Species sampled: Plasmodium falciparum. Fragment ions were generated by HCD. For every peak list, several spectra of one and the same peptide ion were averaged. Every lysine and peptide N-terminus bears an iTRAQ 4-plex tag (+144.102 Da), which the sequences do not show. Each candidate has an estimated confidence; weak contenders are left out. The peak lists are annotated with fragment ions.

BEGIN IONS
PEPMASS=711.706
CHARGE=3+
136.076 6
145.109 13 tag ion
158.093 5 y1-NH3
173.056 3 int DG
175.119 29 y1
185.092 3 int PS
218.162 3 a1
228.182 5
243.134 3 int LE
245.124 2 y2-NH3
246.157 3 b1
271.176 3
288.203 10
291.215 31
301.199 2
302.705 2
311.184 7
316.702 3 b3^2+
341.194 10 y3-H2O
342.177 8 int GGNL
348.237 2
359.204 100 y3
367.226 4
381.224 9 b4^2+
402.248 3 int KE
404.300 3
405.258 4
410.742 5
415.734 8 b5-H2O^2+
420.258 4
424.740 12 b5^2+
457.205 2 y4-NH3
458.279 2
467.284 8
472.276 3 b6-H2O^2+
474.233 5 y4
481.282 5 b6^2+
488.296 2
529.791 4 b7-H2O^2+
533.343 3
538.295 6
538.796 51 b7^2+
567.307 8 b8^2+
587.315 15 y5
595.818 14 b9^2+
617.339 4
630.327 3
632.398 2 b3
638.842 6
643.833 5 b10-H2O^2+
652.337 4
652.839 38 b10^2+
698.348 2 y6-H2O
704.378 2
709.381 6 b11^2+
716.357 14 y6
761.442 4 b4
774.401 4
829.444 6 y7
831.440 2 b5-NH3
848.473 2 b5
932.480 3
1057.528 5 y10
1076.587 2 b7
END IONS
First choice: TNKESLDGGNLELDPSR
Match confidence: 99%
Also possible: -
Mods: only the fixed ones
Intensity explained: 75%
Cleavages seen: 14 of 16